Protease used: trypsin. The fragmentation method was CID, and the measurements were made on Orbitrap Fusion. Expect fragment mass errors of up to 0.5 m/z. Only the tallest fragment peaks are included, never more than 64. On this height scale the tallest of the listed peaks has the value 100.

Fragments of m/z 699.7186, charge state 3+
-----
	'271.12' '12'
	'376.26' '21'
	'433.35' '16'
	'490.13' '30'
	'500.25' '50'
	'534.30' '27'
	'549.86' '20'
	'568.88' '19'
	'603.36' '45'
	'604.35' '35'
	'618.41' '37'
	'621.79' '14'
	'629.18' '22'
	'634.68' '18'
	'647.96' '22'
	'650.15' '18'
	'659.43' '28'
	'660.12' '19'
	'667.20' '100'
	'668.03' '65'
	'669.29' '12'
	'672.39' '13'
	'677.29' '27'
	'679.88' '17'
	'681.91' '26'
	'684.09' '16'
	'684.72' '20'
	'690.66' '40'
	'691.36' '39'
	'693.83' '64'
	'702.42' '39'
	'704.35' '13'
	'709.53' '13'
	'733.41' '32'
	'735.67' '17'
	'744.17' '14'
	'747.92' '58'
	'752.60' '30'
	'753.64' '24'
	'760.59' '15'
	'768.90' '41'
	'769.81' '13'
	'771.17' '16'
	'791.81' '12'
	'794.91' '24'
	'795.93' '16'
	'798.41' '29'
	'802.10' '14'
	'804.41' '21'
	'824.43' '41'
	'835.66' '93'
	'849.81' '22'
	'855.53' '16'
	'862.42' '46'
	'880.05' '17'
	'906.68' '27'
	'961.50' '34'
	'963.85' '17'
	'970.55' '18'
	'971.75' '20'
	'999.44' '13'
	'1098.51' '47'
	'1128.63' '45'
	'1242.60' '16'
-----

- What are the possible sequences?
  #1 (tmt)-VQNNLYHHC(cam)VINK(tmt) - 99%

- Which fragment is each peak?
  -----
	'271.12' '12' none
	'376.26' '21' y1
	'433.35' '16' none
	'490.13' '30' y2
	'500.25' '50' y6 2+
	'534.30' '27' none
	'549.86' '20' b7 2+
	'568.88' '19' y7 2+
	'603.36' '45' y3
	'604.35' '35' none
	'618.41' '37' b8 2+
	'621.79' '14' none
	'629.18' '22' none
	'634.68' '18' none
	'647.96' '22' none
	'650.15' '18' y8 2+
	'659.43' '28' none
	'660.12' '19' none
	'667.20' '100' none
	'668.03' '65' none
	'669.29' '12' none
	'672.39' '13' none
	'677.29' '27' none
	'679.88' '17' none
	'681.91' '26' none
	'684.09' '16' none
	'684.72' '20' none
	'690.66' '40' none
	'691.36' '39' none
	'693.83' '64' precursor-H2O 3+
	'702.42' '39' y4
	'704.35' '13' none
	'709.53' '13' none
	'733.41' '32' none
	'735.67' '17' none
	'744.17' '14' none
	'747.92' '58' b10 2+
	'752.60' '30' none
	'753.64' '24' none
	'760.59' '15' none
	'768.90' '41' none
	'769.81' '13' none
	'771.17' '16' none
	'791.81' '12' none
	'794.91' '24' none
	'795.93' '16' none
	'798.41' '29' b5
	'802.10' '14' none
	'804.41' '21' b11 2+
	'824.43' '41' none
	'835.66' '93' none
	'849.81' '22' none
	'855.53' '16' none
	'862.42' '46' y5
	'880.05' '17' none
	'906.68' '27' none
	'961.50' '34' b6
	'963.85' '17' none
	'970.55' '18' none
	'971.75' '20' none
	'999.44' '13' y6
	'1098.51' '47' b7
	'1128.63' '45' none
	'1242.60' '16' none
-----

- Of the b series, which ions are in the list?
  b5, b6, b7, b8, b10 and b11.

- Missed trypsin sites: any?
  Count: 0.